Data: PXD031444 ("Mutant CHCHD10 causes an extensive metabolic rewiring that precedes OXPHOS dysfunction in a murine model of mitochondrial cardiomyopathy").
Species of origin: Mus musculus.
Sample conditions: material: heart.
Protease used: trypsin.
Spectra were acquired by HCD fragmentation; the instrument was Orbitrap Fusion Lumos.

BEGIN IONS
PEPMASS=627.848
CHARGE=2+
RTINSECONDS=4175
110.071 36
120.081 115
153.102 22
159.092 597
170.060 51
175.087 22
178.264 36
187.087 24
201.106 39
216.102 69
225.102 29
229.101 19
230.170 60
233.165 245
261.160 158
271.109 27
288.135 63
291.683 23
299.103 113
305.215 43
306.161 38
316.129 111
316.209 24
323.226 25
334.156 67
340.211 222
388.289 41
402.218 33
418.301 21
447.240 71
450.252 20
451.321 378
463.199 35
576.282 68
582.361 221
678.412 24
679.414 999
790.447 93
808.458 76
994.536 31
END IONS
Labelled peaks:
679.41 y3
159.09 immonium W
451.32 y1
233.17 a2
582.36 y2
261.16 b2
120.08 immonium F
316.13 int. WE
790.45 y4-H2O
808.46 y4
447.24 b3
576.28 b4
334.16 int. FW
288.14 int. WE-CO
305.22 tag ion
201.11 int. PM-CO
306.16 int. FW-CO
463.20 int. FWE
994.54 y5
229.10 int. PM
Putative peptide: LFWEPMK[TMTpro]
How sure: 0.98
Lower-ranked matches: nothing close
Molecular formula: C55[13C]7H92N10[15N]2O13S; Theoretical neutral mass: 1253.6803 Da; Bonds covered: 5 of 6; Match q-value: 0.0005; Residues whose order the peaks leave open: L1-F2